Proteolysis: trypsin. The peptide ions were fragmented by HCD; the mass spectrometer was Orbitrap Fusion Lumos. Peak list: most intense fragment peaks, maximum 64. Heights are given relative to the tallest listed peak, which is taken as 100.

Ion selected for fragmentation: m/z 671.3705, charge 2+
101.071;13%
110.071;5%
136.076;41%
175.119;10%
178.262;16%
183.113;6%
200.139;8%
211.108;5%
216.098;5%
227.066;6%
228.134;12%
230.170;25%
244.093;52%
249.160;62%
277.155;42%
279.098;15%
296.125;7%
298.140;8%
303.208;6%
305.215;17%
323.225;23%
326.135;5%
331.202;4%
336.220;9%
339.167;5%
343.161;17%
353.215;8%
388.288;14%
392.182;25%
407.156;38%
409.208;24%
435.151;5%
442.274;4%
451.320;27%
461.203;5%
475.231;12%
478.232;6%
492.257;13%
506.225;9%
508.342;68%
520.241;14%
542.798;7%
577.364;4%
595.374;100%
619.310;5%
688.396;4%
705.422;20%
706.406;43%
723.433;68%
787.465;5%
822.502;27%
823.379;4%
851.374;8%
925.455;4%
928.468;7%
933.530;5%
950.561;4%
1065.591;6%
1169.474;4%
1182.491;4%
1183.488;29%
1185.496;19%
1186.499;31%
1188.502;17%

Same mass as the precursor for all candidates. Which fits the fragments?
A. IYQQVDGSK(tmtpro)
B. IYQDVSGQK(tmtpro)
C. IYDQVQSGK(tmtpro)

(C)
b and y ions matched to peaks: 4 for A, 7 for B and 11 for C.

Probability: 99%
Assignments: imm Q 101.071, imm Y 136.076, QV-CO internal 200.139, QS internal 216.098, QV internal 228.134, DQ internal 244.093, a2 249.160, b2 277.155, YD internal 279.098, intact tag 305.215, DQV internal 343.161, y4-H2O(2+) 353.215, b3 392.182, YDQ internal 407.156, y1 451.320, YDQV internal 506.225, y2 508.342, b4 520.241, y3-H2O 577.364, y3 595.374, b5 619.310, y4-H2O 705.422, y4-NH3 706.406, y4 723.433, y5 822.502, y6-NH3 933.530, y6 950.561, y7 1065.591